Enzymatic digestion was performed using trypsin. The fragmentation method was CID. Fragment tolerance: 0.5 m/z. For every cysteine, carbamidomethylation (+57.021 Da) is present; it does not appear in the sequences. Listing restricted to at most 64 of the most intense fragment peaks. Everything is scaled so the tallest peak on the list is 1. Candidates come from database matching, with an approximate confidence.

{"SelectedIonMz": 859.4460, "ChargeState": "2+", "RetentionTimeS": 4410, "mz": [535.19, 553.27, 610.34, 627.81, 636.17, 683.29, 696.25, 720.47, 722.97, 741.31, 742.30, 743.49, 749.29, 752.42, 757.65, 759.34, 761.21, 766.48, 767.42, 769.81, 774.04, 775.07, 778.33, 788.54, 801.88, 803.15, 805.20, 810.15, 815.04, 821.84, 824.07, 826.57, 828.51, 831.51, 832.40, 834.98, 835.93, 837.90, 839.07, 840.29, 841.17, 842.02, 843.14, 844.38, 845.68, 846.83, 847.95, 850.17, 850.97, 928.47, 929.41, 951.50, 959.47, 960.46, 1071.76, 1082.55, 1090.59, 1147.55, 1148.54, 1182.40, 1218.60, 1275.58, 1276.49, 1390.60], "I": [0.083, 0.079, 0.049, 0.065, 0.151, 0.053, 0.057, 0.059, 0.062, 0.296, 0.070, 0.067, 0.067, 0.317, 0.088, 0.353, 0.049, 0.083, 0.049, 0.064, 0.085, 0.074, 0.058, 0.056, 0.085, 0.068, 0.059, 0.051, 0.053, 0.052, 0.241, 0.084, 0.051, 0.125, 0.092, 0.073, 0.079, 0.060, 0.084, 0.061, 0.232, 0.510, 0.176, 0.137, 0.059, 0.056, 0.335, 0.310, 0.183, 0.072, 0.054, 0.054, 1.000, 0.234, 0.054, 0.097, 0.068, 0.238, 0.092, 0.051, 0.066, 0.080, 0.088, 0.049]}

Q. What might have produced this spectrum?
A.
1. TILDGAGMPLLTMQEK, very strong

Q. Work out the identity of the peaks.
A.
y8: 959.47
b8: 759.34
y14^2: 752.42
parent-H2O^2: 850.17
b8-H2O: 741.31
y10: 1147.55
y8+i: 960.46
y5: 636.17
b11: 1082.55
y10+i: 1148.54
y4: 535.19
y12: 1275.58
b6-H2O: 553.27
b8-H2O+i: 742.30
y9: 1090.59
y6: 749.29
y11: 1218.60
b10-H2O: 951.50
b7-H2O: 610.34
y13: 1390.60

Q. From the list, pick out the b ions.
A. b8 and b11.

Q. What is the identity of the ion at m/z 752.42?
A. For m/z 752.42, the assignment is y14^2: the last 14 residues (LDGAGMPLLTMQEK), charge 2+.

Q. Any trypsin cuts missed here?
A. Missed sites: 0.